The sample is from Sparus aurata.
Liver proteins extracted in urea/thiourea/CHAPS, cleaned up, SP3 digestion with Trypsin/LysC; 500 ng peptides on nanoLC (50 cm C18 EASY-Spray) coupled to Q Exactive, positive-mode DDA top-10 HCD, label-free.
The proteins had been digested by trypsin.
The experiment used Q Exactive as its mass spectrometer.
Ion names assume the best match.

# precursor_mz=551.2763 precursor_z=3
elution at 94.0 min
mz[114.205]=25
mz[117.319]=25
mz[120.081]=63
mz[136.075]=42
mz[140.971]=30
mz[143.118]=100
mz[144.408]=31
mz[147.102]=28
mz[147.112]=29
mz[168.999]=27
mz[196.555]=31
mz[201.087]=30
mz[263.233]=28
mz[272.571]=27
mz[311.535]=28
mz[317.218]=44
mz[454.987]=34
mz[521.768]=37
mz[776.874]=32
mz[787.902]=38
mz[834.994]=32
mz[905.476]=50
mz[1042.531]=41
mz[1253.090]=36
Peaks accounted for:
| m/z | ion |
|---|---|
| 120.08 | F immonium |
| 136.08 | Y immonium |
| 143.12 | a2 |
| 147.11 | y1 |
| 201.09 | int AE |
| 317.22 | y3 |
| 521.77 | y10++ |
| 776.87 | y14++ |
| 905.48 | y9 |
| 1042.53 | y10 |
Best hit: VAEYFHAGLESMGLK
P(correct): 90%
Other possibilities: -
Molecular formula: C75H114N18O22S
Theoretical neutral mass: 1650.8076 Da
Mass error: -0.3 ppm
Protein match: Alanine--glyoxylate aminotransferase (AGXT, A0A671VS72)